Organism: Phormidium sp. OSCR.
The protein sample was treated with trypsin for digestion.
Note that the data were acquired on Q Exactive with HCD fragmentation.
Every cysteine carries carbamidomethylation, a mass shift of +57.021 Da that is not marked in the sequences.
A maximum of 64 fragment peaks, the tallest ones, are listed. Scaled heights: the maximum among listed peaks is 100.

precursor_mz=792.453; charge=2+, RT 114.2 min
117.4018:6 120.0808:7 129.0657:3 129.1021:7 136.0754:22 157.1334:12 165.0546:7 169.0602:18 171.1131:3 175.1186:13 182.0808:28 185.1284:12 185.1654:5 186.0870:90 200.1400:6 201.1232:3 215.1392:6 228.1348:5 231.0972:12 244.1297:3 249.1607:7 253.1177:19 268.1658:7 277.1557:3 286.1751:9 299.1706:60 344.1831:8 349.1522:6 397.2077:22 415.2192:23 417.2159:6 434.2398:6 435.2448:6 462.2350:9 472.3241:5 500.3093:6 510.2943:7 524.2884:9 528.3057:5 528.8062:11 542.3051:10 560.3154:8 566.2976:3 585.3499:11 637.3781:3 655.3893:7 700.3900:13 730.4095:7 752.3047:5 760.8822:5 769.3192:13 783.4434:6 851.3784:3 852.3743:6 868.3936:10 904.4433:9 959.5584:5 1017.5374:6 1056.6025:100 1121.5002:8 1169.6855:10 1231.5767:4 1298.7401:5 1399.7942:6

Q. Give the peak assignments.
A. 175.12 -> y1, 472.32 -> y4, 730.41 -> y6, 959.56 -> y8, 1056.60 -> y9, 528.81 -> y9(2+), 1169.69 -> y10, 585.35 -> y10(2+), 1298.74 -> y11, 1399.79 -> y12, 700.39 -> y12(2+), 185.13 -> b2, 286.18 -> b3, 415.22 -> b4, 528.31 -> b5, 268.17 -> b3-H2O, 397.21 -> b4-H2O, 510.29 -> b5-H2O, 157.13 -> a2, 500.31 -> a5, 783.44 -> precursor-H2O(2+), 344.18 -> int(LTE)

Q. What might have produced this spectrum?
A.
1. ALTELPTKEELIAR	99%

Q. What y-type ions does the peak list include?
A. y1, y4, y6, y8, y9, y10, y11 and y12.

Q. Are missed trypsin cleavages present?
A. 1 left uncut: after K8.